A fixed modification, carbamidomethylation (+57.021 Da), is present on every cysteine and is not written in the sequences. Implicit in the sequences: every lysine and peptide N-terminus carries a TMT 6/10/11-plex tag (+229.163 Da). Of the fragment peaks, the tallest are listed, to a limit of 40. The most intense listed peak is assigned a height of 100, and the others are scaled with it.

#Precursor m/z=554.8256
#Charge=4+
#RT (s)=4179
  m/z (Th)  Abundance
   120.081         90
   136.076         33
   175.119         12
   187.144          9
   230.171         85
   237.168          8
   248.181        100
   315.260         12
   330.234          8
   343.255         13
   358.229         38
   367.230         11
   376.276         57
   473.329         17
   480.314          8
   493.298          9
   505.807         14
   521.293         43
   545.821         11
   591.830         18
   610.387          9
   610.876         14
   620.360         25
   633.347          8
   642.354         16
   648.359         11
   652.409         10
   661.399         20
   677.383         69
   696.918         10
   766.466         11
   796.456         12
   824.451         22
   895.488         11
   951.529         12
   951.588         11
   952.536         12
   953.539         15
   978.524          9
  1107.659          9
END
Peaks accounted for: 120.081 -> Imm-F, 136.076 -> Imm-Y, 230.171 -> cleaved tag, 330.234 -> a1, 358.229 -> b1, 376.276 -> y1, 493.298 -> a2, 505.807 -> y6^2+, 521.293 -> b2, 545.821 -> y7-NH3^2+, 610.876 -> y8^2+, 620.360 -> b3, 652.409 -> y3-NH3, 661.399 -> y9^2+, 677.383 -> b4, 696.918 -> y10^2+, 796.456 -> a5, 824.451 -> b5, 895.488 -> b6, 978.524 -> b7-H2O, 1107.659 -> y7
Best candidate: QYVGFATLPNQVHRK
Assignment confidence: 99%
Modifications: only the fixed ones | Precursor error: +4.6 ppm | Bond coverage: 10 of 14 | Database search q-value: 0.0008

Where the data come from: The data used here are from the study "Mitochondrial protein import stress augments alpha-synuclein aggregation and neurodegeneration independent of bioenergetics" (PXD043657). The sample analysed here came from Mus musculus. The protein sample was treated with trypsin for digestion. Measured on Orbitrap Fusion Lumos.